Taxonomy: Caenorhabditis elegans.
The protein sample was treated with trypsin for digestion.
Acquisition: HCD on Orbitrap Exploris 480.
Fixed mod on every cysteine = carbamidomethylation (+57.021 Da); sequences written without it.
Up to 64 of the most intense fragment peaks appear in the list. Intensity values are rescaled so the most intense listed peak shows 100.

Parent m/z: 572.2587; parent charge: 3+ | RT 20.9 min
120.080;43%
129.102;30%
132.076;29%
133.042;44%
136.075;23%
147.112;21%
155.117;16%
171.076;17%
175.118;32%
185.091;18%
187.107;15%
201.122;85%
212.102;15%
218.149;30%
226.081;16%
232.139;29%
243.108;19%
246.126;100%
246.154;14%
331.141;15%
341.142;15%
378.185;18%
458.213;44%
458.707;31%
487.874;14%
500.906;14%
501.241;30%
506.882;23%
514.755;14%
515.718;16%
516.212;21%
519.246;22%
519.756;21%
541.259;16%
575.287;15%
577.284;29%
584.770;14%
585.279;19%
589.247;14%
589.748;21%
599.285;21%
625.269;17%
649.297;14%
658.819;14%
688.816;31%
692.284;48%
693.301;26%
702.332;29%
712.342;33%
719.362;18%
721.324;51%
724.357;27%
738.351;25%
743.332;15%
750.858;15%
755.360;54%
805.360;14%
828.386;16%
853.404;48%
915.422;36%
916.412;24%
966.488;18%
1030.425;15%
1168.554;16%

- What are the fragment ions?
  y1 +R: 175.12
y5: 724.36
y6 +E: 853.40
y7 +I: 966.49
y8++ +D: 541.26
y9 +S: 1168.55
y9++: 584.77
y10++ +E: 649.30
y12++ +GS: 721.32
b3 +CLG: 331.14
a1: 133.04
a2: 246.13
immonium Y: 136.08

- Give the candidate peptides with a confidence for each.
  CLGSESDIEYEKER
ID confidence: near certain, 99%
Lower-ranked matches: none

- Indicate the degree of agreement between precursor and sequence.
  +1.6 ppm, based on a calculated m/z of 572.2578.

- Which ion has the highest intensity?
  What appears at m/z 246.126 is a2, namely the first 2 residues (CL), charge 1+, minus CO.

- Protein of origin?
  EEA1 (eea-1, G5ED80), residues 1093 to 1106.

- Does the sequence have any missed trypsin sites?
  1, after K12.